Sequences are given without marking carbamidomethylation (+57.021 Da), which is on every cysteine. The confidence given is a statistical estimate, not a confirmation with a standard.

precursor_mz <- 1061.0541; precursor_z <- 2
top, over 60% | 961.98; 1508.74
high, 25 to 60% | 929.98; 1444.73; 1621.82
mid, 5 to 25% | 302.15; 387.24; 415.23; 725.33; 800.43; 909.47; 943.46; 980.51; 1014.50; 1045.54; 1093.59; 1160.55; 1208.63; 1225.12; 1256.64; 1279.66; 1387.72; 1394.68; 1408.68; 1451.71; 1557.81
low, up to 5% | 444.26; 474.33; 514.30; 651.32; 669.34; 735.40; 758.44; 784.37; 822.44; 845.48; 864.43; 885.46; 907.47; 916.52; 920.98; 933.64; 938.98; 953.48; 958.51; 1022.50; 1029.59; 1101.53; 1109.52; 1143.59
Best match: VVPGFLGGS[Formyl]ADLASSNM[Oxidation]TLLK, 0.90
Mods: formylation on S9 and oxidation on M17
Error: +5.3 ppm
Intensity explained: 79%
Explained peaks:
ion	m/z
y19^2	961.98
y15	1508.74
y19-CH4SO^2	929.98
y15-CH4SO	1444.73
y16	1621.82
int. PGF	302.15
y16-CH4SO	1557.81
y14	1451.71
y9	980.51
y8	909.47
y10	1093.59
y11	1208.63
int. PGFL	415.23
y13	1394.68
y12	1279.66
y14-CH4SO	1387.72
y9-CH4SO	916.52
y7	822.44
y19-NH3^2	953.48
y8-CH4SO	845.48
y6	735.40
y10-CH4SO	1029.59
y4	474.33
y7-CH4SO	758.44

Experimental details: The sample was obtained from Arabidopsis thaliana. The sample: strain: Col-0; time: 2.5 weeks growth; medium: soil, 16 hour photoperiod. Digestion was done with trypsin. Recorded on Q Exactive.